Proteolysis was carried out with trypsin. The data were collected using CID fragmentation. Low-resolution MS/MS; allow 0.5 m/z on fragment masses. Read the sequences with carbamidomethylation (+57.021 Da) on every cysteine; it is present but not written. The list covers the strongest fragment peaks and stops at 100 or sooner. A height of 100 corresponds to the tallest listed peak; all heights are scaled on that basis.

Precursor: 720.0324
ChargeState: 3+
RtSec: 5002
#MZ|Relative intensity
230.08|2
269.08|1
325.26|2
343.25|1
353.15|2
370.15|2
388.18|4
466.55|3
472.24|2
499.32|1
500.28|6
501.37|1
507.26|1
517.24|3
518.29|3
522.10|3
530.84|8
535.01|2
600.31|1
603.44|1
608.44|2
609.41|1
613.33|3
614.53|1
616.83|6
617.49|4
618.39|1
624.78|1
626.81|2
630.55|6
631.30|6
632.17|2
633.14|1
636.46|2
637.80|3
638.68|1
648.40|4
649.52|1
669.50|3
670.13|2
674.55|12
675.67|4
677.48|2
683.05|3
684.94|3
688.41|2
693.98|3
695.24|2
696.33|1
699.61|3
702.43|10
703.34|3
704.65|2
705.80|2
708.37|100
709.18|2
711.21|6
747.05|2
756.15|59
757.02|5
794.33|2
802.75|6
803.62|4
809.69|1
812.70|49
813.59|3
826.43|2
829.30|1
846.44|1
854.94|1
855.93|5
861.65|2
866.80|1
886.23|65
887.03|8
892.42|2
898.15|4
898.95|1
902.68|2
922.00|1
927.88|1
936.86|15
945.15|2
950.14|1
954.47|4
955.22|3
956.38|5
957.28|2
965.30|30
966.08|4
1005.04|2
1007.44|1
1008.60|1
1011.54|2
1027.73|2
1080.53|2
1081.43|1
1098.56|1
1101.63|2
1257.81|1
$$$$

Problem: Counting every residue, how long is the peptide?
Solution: It contains 19 residues.

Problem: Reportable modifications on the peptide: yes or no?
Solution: The answer is no.

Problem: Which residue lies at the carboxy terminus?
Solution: Lysine (K)

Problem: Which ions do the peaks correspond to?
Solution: b4-H2O at 370.15; b4 at 388.18; b5-H2O at 517.24; y9(2+) at 530.84; y11(2+) at 616.83; b6-NH3 at 631.30; b6-NH3 isotope at 632.17; b6 at 648.40; b6 isotope at 649.52; y12(2+) at 674.55; y13(2+) at 756.15; b7-NH3 at 794.33; y14(2+) at 812.70; y15(2+) at 886.23; y16(2+) at 936.86; y17(2+) or b9-H2O at 965.30

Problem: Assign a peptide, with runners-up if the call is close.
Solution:
#1 DNGTFIYDGDEPLLKPHVK - 99%

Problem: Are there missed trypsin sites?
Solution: None were missed.

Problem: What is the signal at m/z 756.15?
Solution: What appears at m/z 756.15 is y13(2+), namely the last 13 residues (YDGDEPLLKPHVK), charge 2+.